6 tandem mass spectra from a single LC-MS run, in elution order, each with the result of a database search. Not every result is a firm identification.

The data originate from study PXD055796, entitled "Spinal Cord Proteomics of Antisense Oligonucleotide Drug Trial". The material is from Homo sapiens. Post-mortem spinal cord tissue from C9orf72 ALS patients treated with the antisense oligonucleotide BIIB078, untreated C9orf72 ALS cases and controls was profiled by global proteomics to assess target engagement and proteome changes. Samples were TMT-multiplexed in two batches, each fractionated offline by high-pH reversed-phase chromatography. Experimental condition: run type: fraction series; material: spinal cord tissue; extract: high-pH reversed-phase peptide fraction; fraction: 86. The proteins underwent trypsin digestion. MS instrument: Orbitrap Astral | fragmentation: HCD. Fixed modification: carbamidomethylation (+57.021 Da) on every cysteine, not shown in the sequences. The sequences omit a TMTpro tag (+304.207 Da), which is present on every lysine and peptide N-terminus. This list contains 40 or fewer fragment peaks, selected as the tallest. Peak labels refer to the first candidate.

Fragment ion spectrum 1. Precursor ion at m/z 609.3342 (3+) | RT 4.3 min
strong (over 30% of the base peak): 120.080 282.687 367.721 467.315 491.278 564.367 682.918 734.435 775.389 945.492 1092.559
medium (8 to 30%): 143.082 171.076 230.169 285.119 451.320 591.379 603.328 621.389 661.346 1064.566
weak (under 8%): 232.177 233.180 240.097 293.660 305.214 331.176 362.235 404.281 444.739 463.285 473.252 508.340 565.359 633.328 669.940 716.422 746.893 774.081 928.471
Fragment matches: 451.320 is y1 +K | 564.367 is y2 +P[Oxidation] | 282.687 is y2²⁺ | 621.389 is y3 +G | 734.435 is y4 +P[Oxidation] | 367.721 is y4²⁺ | 362.235 is b1 +G | 491.278 is b2 +E | 661.346 is b4 +P[Oxidation]G | 775.389 is b5 +N | 945.492 is b7 +IG | 1092.559 is b8 +F | 716.422 is y4-H2O | 928.471 is b7-NH3 | 463.285 is a2 | 1064.566 is a8 | 603.328 is p-H2O³⁺ | 143.082 is P[Oxidation]G-CO internal | 171.076 is P[Oxidation]G internal | 285.119 is P[Oxidation]GN internal | 120.080 is Imm-F | 305.214 is intact tag
Proposed sequence: GEP[Oxidation]GNIGFP[Oxidation]GP[Oxidation]K - 75%
Neutral mass: 1824.981 Da

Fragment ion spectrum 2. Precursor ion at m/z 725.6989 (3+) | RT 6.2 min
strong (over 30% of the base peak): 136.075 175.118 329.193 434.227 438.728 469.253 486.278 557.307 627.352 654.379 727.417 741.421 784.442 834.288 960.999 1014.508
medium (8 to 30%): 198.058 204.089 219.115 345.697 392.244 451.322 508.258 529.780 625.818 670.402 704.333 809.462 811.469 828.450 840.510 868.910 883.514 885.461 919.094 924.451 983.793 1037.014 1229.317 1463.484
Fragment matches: 175.118 is y1 +R | 486.278 is y4 +PGR[Deamidated] | 557.307 is y5 +A | 670.402 is y6 +L | 727.417 is y7 +G | 784.442 is y8 +G | 883.514 is y9 +V | 392.244 is b1 +S | 654.379 is b3 +YV | 741.421 is b4 +S | 828.450 is b5 +S | 885.461 is b6 +G | 1014.508 is b7 +E | 469.253 is y4-NH3 | 136.075 is Imm-Y
Proposed sequence: SYVSSGEMM[Oxidation]VGGLAPGR[Deamidated]R - 55%; or SYVSSGEM[Oxidation]MVGGLAPGR[Deamidated]R - 30%
The site of the modification is ambiguous.
Neutral mass: 2174.075 Da

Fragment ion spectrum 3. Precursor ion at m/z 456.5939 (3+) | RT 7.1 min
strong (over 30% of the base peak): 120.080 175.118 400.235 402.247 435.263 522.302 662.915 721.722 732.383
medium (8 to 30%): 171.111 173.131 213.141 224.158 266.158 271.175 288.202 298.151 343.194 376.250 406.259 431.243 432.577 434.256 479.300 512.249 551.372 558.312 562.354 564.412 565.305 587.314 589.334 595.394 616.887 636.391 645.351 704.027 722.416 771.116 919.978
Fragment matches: 175.118 is y1 +R | 288.202 is y2 +L | 522.302 is y4 +SF | 722.416 is y6 +SL | 434.256 is b1 +E | 645.351 is b4 +PGG | 732.383 is b5 +S | 271.175 is y2-NH3 | 406.259 is a1 | 120.080 is Imm-F
Proposed sequence: EPGGSLSFLR at M+1 - 99%
PTMs: only the fixed ones; Elemental formula: C55[13C]7H100N14[15N]2O18; Neutral mass: 1366.760 Da (M+1 peak)

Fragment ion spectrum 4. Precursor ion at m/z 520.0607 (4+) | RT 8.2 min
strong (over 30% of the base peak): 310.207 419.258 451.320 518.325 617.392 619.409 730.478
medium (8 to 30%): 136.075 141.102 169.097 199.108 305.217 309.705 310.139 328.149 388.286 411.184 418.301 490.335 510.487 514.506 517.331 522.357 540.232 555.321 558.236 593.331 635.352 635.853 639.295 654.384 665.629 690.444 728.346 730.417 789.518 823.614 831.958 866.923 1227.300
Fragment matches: 451.320 is y1 +K | 522.357 is y2 +A | 619.409 is y3 +P | 310.207 is y3²⁺ | 690.444 is y4 +A | 789.518 is y5 +V | 730.417 is y11²⁺ | 419.258 is b1 +N | 518.325 is b2 +V | 617.392 is b3 +V | 730.478 is b4 +L | 490.335 is a2 | 141.102 is AP-CO internal | 169.097 is AP internal | 199.108 is PT internal | 310.139 is PTE-H2O internal | 328.149 is PTE internal | 558.236 is PTETE internal
Proposed sequence: NVVLPTETEVAPAK at M+1 - 99%
PTMs: only the fixed ones; Elemental formula: C81[13C]14H160N18[15N]4O28; Neutral mass: 2076.214 Da (M+1 peak)

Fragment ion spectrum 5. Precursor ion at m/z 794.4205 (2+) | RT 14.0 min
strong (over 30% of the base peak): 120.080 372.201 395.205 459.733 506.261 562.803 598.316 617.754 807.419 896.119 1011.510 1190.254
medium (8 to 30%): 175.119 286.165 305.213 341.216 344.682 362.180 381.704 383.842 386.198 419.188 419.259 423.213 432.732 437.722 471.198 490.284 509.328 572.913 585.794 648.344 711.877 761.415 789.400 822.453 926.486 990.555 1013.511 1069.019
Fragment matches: 807.419 is b5 | 1011.510 is b7 +FG | 789.400 is b5-H2O | 120.080 is Imm-F | 305.213 is intact tag
Proposed sequence: ANDTTFGLAAGVF - 60%
Neutral mass: 1586.826 Da

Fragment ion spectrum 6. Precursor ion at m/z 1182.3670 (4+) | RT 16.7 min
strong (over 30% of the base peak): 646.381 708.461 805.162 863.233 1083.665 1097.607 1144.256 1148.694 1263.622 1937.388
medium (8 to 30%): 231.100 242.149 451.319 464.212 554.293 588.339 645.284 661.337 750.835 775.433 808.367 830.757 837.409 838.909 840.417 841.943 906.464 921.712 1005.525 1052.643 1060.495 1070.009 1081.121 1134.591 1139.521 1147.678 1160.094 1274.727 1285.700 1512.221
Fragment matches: 451.319 is y1 +K | 708.461 is y4 +GSL | 1148.694 is y8 | 646.381 is b3 +NNI | 775.433 is b4 +E | 906.464 is b5 +M | 1005.525 is b6 +V | 1134.591 is b7 +E | 1263.622 is b8 +E | 1285.700 is y21-H2O²⁺
Proposed sequence: NNIEMVEEGISTCENLQDLLLSSNSLQQLPETIGSLK at M+1 - 85%
PTMs: only the fixed ones; Elemental formula: C189[13C]14H340N48[15N]4O71S2; Neutral mass: 4725.439 Da (M+1 peak)